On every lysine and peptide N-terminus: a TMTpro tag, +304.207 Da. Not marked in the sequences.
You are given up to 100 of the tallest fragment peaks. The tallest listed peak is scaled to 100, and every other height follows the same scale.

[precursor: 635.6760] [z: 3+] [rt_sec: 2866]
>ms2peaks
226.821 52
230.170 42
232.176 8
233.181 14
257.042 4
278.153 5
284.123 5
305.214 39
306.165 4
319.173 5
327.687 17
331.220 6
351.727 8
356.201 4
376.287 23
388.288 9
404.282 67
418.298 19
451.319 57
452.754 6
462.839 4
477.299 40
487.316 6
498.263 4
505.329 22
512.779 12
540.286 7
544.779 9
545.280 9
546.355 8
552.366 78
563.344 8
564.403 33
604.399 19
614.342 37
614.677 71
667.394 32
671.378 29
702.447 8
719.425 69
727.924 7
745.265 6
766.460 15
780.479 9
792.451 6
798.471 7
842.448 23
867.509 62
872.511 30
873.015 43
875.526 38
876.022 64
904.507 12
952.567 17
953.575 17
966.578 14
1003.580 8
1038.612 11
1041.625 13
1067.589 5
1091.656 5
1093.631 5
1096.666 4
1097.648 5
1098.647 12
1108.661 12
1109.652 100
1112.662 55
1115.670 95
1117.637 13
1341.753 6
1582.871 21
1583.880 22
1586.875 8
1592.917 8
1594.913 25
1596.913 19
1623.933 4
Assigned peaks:
* 331.22 = y2 +RR
* 327.69 = y5^2 +PPE
* 544.78 = y9^2
* 418.30 = b1 +L
* 546.36 = b2 +Q
* 702.45 = b4 +GV
* 904.51 = b6 +DS
* 1003.58 = b7 +V
* 540.29 = y4-17
* 319.17 = y5-17^2
* 512.78 = y9-64^2
* 614.34 = parent-64^3
* 305.21 = cleaved tag
* 545.28 = y9^2 iso1
* 614.68 = parent-64^3 iso1
First choice: LQGVDSVM(ox)TPPERR
Certainty: 0.90
Other candidates: none close
Modified residues: oxidation on M8 | Mass error: -2.6 ppm | Matched intensity: 16% | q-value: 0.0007
Likely interfering peptide: KTDATTDLK/3 at m/z 635.72, with y1 451.32, y2 564.40, y4 780.48, y6 952.57, y7 1067.59, b7 1341.75

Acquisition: Peptides were generated by digestion with trypsin. What were the spectra measured on? Orbitrap Fusion Lumos.